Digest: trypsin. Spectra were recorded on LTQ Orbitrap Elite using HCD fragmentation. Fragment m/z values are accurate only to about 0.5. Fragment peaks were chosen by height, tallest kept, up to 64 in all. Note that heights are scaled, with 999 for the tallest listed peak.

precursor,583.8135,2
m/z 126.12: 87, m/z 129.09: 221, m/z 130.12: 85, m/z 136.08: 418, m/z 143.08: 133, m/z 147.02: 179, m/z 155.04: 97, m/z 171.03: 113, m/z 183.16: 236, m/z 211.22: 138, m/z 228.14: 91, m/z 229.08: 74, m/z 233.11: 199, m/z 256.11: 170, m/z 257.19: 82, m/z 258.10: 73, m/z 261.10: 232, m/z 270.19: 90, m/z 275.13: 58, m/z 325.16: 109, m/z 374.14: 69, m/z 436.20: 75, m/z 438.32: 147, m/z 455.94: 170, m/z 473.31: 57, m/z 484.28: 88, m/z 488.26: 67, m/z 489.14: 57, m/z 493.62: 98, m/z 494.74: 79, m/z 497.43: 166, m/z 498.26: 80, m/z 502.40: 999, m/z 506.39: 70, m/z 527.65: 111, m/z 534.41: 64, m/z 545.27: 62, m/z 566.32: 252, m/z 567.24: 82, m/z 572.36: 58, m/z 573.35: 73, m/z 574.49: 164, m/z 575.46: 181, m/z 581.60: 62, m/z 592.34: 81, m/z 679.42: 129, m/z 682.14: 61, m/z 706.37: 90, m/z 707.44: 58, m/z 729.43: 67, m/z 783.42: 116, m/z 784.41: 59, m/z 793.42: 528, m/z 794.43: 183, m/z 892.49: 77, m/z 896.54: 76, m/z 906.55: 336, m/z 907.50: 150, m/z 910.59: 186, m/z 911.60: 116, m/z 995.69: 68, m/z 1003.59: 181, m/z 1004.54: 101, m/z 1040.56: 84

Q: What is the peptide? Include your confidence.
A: YPINLGAYQK - secure, 99%

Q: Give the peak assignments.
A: 502.40: y9++; 793.42: y7; 906.55: y8; 566.32: y5; 261.10: b2; 129.09: y1-H2O; 233.11: a2; 794.43: y7 isotope; 1003.59: y9; 147.02: y1; 907.50: y8 isotope; 438.32: y3; 679.42: y6; 1004.54: y9 isotope; 567.24: y5 isotope; 892.49: b8; 573.35: a5; 374.14: b3; 729.43: b7; 488.26: b4; 275.13: y2

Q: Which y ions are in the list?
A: y1, y2, y3, y5, y6, y7, y8 and y9.

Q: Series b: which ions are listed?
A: b2, b3, b4, b7 and b8.

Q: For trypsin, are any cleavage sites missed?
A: Zero missed sites.

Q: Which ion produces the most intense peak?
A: Ion: y9++. m/z: 502.40. Corresponds to the last 9 residues (PINLGAYQK), charge 2+.